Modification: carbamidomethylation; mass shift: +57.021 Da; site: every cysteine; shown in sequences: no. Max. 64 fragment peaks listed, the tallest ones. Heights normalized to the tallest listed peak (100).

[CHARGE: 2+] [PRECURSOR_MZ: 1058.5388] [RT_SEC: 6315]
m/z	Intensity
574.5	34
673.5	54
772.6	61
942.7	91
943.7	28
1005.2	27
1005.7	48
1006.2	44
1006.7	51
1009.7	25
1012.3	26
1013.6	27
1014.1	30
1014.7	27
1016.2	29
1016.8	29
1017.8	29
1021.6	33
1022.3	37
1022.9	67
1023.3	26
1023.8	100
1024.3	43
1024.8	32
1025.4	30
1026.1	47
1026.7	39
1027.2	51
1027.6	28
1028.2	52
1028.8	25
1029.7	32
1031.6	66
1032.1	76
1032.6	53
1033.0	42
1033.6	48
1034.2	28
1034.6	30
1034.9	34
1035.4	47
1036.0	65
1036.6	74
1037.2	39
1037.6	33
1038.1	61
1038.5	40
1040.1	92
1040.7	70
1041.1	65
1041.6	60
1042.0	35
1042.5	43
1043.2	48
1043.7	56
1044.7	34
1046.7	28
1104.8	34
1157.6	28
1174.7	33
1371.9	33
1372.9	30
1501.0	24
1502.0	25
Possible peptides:
#1 GM[Oxidation]ALNLETDNVGIVVLGNDR: 0.90
Calculated monoisotopic mass: 2115.0630 Da
Backbone bonds with an ion: 6 of 19
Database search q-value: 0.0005
Neutral mass: 2115.063 Da
Order taken from the database: G1-L6, T8-V11, G12-I13, L16-R20
Annotation:
m/z 574.5: y5
m/z 673.5: y6
m/z 772.6: y7
m/z 942.7: y9
m/z 1157.6: b11-NH3
m/z 1174.7: b11
m/z 1371.9: y13
m/z 1372.9: y13 M+1
m/z 1501.0: y14
m/z 1502.0: y14 M+1

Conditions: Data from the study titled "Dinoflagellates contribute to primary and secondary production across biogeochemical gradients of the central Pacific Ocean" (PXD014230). Metaproteomic study of protist (especially dinoflagellate) metabolism along a meridional transect of the central Pacific Ocean spanning oligotrophic to equatorial upwelling waters. Particulate biomass was collected by large-volume in situ pumps at several stations and depths from 20 to 1,900 m. Sample conditions: organism: marine plankton community; material: particulate biomass on filter; setting: 300 m depth; station: 5. Protein digestion was performed with trypsin. These spectra were measured on Orbitrap Fusion. Fragment masses are of low resolution, good to about 0.5 m/z.